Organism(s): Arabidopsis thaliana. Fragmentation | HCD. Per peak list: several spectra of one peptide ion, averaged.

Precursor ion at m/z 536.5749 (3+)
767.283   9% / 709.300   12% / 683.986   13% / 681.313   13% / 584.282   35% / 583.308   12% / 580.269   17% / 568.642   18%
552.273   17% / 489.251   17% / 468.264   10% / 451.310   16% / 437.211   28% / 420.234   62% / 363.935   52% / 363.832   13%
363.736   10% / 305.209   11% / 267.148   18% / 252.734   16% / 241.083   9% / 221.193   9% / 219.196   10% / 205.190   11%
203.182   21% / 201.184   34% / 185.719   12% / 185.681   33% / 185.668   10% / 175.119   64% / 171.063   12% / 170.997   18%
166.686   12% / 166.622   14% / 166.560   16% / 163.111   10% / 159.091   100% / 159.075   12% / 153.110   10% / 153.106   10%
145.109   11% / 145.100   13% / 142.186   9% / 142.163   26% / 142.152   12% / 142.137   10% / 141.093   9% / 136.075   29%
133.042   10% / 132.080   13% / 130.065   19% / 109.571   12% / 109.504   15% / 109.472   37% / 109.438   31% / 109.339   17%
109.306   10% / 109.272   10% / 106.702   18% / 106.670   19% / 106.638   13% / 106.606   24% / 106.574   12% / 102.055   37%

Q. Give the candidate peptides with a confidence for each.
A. (itraq8)-DC(cam)EEWFFDR
ID confidence: 99%

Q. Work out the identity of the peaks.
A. [(102.055, "imm. E"), (133.042, "imm. C(cam)"), (159.091, "imm. W"), (175.119, "y1"), (305.209, "intact tag"), (420.234, "b1"), (437.211, "y3"), (552.273, "a2"), (580.269, "b2"), (584.282, "y4"), (681.313, "a3"), (709.300, "b3")]

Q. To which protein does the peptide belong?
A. Chloroplast stem-loop binding protein of 41 kDa a, chloroplastic (CSP41A, Q9LYA9), residues 246 to 254.

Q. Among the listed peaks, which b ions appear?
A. b1, b2 and b3.